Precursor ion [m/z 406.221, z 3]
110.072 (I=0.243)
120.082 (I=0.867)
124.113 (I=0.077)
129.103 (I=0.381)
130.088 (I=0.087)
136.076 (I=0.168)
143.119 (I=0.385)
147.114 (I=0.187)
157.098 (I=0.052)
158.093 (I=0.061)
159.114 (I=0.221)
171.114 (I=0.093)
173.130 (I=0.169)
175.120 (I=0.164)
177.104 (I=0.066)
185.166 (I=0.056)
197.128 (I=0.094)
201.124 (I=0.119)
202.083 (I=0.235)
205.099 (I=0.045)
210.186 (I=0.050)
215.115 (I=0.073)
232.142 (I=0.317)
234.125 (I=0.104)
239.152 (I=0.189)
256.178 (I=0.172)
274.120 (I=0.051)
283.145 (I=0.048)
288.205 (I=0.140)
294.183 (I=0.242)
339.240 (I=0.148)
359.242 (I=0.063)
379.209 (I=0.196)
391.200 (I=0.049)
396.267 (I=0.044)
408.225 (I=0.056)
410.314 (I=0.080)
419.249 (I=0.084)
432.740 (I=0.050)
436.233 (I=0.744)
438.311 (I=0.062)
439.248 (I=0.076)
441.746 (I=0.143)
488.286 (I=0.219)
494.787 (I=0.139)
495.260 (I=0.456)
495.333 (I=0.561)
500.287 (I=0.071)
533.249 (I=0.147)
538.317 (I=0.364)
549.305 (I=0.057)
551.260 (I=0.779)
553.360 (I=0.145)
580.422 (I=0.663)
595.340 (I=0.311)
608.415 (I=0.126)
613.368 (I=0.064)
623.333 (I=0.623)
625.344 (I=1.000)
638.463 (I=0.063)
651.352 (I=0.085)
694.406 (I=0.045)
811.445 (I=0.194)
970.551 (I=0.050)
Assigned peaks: y1 = 147.114; y2 = 294.183; y3 = 408.225; y4 = 495.260; y6 = 651.352; b2 = 256.178; b5 = 623.333; y1-H2O = 129.103; y1-NH3 = 130.088; y3-NH3 = 391.200; b2-NH3 = 239.152; a5 = 595.340; Imm-F = 120.082; Imm-Y = 136.076
Interpretation: VRYFGVSNFK
Estimated probability: 0.99
Other possibilities: -
Modifications: none
Elemental formula: C58H85N15O14
Calculated mass: 1215.6400 Da
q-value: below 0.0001
Protein: Uncharacterized oxidoreductase YcsN (ycsN, P42972)
Location: 152-161
Precursor neutral mass: 1215.641 Da
Order not shown by the fragments: V1-R2, Y3-F4

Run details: Organism: Bacillus subtilis subsp. subtilis str. 168. Conditions of this sample: strain: 168. Proteins were subjected to digestion with trypsin. Acquisition instrument: Q Exactive.